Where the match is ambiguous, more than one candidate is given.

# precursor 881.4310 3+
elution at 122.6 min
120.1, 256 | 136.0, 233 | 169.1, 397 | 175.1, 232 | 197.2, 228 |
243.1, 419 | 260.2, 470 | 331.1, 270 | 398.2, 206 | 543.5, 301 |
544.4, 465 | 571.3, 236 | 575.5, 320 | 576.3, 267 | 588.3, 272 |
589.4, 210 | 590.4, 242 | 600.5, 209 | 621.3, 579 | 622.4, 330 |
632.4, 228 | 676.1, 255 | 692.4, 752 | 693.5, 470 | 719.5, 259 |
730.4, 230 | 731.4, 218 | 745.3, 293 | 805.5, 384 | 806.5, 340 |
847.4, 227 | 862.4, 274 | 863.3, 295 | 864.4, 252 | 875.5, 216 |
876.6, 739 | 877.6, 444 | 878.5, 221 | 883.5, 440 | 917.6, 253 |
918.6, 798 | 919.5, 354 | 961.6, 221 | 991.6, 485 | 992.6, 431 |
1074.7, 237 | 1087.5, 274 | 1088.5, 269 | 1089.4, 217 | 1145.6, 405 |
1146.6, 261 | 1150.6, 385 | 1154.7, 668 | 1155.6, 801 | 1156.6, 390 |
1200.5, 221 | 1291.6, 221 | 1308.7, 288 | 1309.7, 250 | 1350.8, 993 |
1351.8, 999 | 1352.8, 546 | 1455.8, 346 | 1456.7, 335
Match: VC[Carbamidomethyl]AAADMQLQVFYATLDQIYHGK
Match confidence: 99%
Theoretical neutral mass: 2641.2669 Da; Error: +1.6 ppm; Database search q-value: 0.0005; Protein: Mitochondrial intermediate peptidase (MIPEP, Q99797); Location: 567-589; Measured neutral mass: 2641.271 Da
Fragment ions:
745.3,y6
1074.7,y9
1145.6,y10
1308.7,y11
1455.8,y12
260.2,b2
331.1,b3
588.3,b6
847.4,b8
600.5,y5-NH3
719.5,b7 or y12-H2O^2
875.5,parent-H2O^3
120.1,F immonium
136.0,Y immonium
1146.6,y10 isotope
1309.7,y11 isotope
1456.7,y12 isotope

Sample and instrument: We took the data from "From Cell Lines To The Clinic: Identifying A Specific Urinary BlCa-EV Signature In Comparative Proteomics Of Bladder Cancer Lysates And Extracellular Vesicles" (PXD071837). Origin (species): Homo sapiens. The digest was prepared with trypsin. MS instrument: Orbitrap Eclipse | fragmentation: HCD. Fragment m/z values are accurate only to about 0.5.